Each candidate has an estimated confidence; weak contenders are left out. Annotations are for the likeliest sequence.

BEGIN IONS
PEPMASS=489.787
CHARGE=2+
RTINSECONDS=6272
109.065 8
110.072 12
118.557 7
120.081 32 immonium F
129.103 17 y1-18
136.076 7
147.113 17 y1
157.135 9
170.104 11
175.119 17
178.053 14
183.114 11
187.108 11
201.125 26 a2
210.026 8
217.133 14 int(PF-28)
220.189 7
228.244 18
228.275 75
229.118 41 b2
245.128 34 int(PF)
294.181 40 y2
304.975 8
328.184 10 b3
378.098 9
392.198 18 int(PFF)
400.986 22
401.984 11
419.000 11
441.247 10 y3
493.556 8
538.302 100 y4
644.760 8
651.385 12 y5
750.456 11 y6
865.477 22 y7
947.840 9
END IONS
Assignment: IDVIPFFK (confident)
Calculated monoisotopic mass: 977.5586 Da | Intensity explained: 57% | Cleavages seen: 7 of 7 | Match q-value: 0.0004 | Neutral mass: 977.559 Da | Residues whose order the peaks leave open: none

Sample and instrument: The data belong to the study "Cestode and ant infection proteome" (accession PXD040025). Species sampled: Temnothorax nylanderi. Haemolymph in ammonium bicarbonate, reduced (DTT), alkylated (iodoacetamide), LysC/trypsin digested, C18 StageTip; nanoLC 50 cm C18, 90 min gradient, Orbitrap Exploris 480 Top20 DDA with HCD. Enzyme: trypsin. Acquired with HCD fragmentation.